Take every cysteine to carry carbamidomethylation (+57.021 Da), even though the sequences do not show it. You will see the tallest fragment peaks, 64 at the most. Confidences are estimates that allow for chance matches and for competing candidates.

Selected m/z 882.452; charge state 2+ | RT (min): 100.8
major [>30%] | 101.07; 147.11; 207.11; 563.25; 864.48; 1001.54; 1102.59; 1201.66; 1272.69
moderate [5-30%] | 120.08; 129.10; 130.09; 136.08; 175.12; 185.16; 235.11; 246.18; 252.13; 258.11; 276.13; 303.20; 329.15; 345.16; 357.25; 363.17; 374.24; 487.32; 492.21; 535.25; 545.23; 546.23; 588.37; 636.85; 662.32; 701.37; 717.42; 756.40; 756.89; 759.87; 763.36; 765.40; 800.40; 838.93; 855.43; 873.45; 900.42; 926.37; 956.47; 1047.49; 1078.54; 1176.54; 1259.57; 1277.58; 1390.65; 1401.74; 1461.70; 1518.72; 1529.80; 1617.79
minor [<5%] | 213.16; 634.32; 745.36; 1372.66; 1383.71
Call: SFQEAVTHFETLAGVK (confident, 99%)
Modifications: none
Formula: C80H122N20O25
Calculated mass: 1762.8890 Da
Intensity explained: 93%
Bonds covered: 15 of 15
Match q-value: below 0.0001
Precursor neutral mass: 1762.889 Da
Interpreted peaks: 101.07 -> imm(Q), 120.08 -> imm(F), 129.10 -> y1-H2O, 130.09 -> y1-NH3, 147.11 -> y1, 207.11 -> a2, 235.11 -> b2, 246.18 -> y2, 258.11 -> int(QE), 276.13 -> int(FQ), 303.20 -> y3, 329.15 -> int(QEA), 345.16 -> b3-H2O, 363.17 -> b3, 374.24 -> y4, 487.32 -> y5, 492.21 -> b4, 535.25 -> a5, 545.23 -> b5-H2O, 563.25 -> b5, 588.37 -> y6, 634.32 -> a6, 636.85 -> y12^2+, 662.32 -> b6, 701.37 -> y13^2+, 717.42 -> y7, 745.36 -> b7-H2O, 756.40 -> y14-H2O^2+, 756.89 -> y14-NH3^2+, 759.87 -> b14^2+, 763.36 -> b7, 765.40 -> y14^2+, 800.40 -> b15-H2O^2+, 838.93 -> y15^2+, 864.48 -> y8, 873.45 -> precursor-H2O^2+, 900.42 -> b8, 1001.54 -> y9, 1047.49 -> b9, 1102.59 -> y10, 1176.54 -> b10, 1201.66 -> y11, 1259.57 -> b11-H2O, 1272.69 -> y12, 1277.58 -> b11, 1372.66 -> b12-H2O, 1390.65 -> b12, 1401.74 -> y13, 1461.70 -> b13, 1518.72 -> b14, 1529.80 -> y14, 1617.79 -> b15

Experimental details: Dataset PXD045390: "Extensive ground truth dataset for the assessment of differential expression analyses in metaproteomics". Protease for the digest: trypsin. Instrument used: Orbitrap Exploris 480. Fragmentation used: HCD.